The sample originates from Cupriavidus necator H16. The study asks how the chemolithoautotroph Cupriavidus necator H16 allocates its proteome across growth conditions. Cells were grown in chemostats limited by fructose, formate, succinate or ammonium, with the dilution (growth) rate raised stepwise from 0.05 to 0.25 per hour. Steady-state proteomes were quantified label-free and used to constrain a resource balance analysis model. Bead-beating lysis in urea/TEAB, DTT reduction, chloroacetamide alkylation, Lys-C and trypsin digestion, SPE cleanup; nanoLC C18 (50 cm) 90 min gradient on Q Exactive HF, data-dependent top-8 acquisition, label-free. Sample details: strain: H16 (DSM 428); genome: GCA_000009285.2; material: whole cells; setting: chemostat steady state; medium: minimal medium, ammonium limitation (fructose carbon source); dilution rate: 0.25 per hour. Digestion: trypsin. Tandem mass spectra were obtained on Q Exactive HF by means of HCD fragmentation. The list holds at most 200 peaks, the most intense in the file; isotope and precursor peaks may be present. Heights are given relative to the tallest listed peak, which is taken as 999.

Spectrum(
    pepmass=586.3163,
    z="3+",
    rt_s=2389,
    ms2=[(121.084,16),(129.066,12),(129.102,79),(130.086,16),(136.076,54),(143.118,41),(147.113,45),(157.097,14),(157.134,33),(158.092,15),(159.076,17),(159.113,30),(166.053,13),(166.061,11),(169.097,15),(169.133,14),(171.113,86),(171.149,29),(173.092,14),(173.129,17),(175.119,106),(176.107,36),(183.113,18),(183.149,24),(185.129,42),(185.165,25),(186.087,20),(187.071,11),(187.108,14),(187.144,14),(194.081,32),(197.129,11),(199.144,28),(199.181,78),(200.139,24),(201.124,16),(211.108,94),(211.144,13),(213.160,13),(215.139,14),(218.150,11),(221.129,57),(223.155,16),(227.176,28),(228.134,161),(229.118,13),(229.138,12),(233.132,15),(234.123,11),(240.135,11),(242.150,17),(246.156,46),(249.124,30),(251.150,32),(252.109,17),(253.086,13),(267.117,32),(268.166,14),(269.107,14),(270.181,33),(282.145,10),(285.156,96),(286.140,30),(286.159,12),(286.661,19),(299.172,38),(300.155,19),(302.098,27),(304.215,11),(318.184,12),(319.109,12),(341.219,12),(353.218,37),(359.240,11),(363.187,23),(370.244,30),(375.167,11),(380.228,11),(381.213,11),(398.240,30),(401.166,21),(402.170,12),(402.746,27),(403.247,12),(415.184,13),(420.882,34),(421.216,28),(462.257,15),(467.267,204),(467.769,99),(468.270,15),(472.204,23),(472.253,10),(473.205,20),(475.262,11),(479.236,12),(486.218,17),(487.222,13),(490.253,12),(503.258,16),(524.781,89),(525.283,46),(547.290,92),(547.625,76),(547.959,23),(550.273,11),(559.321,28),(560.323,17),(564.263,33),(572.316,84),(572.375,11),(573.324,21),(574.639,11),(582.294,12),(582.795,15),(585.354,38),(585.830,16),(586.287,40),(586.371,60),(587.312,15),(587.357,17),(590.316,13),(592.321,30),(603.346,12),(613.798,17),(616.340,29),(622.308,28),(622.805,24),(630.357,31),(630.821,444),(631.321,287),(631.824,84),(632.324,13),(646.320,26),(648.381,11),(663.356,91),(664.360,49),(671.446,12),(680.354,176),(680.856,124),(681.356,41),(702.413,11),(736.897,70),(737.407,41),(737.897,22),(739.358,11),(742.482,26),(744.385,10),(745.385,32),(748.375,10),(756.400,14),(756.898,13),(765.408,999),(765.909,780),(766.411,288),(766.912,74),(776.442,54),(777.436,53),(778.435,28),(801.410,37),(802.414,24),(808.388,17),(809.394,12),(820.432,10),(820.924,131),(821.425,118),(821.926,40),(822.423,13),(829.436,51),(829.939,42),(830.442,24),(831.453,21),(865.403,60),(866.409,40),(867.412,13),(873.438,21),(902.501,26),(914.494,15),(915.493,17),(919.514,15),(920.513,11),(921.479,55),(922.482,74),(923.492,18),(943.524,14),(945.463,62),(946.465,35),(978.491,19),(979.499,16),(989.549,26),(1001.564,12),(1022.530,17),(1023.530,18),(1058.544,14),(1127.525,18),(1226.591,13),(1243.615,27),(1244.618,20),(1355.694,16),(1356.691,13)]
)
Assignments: y1 (175.119); y6 (648.381); y7^2 (402.746); y8^2 (467.267); y9^2 (524.781); y10^2 (582.294); y11^2 (630.821); y12^2 (680.354); y13^2 (736.897); y14^2 (765.408); y15^2 (829.436); b2 (228.134); b3 (285.156); b4 (398.240); y1-NH3 (158.092); y3-NH3 (370.244); y11-NH3 (1243.615); y11-NH3^2 (622.308); y14-H2O^2 (756.400); y15-H2O^2 (820.432); y15-NH3^2 (820.924); b2-NH3 (211.108); b4-H2O (380.228); b4-NH3 (381.213); a2 (200.139); int. GL-CO (143.118); int. VP-CO (169.133); int. GL (171.113); int. LV-CO (185.165); int. QG (186.087); int. VP (197.129); int. LV (213.160); int. GLV (270.181); int. QGL (299.172); int. GFI (318.184); b2 M+1 (229.138); b3 M+1 (286.159); y7^2 M+1 (403.247); y8^2 M+1 (467.769); y8^2 M+2 (468.270); y9^2 M+1 (525.283); y10^2 M+1 (582.795); y11-NH3^2 M+1 (622.805); y11^2 M+1 (631.321); y11^2 M+2 (631.824); y11^2 M+3 (632.324); y12^2 M+1 (680.856); y12^2 M+2 (681.356); y14-H2O^2 M+1 (756.898); y14^2 M+1 (765.909); y14^2 M+2 (766.411); y14^2 M+3 (766.912); y15-NH3^2 M+1 (821.425); y15-NH3^2 M+2 (821.926); y15-NH3^2 M+3 (822.423); y15^2 M+1 (829.939); y15^2 M+2 (830.442); y11-NH3 M+1 (1244.618)
Putative peptide: VQGLVPDDERGGFIVR
Probability correct: 99%
PTMs: none
Intensity explained: 60%
Cleavages seen: 11 of 15
Protein match: Ribonuclease G (cafA1, Q0KD66)
Precursor neutral mass: 1755.927 Da
Stretches of unproven order: G11-V15
Probably mixed in: GGHINLAILGAM[Oxidation]QVSEK (3+, m/z 585.31): y1 (147.113); b3 (252.109); y3 (363.187); y4 (462.257); b5 (479.236); y5 (590.316); b6 (592.321); b7 (663.356); b8 (776.442); y7 (808.388); y8 (865.403); y9 (978.491)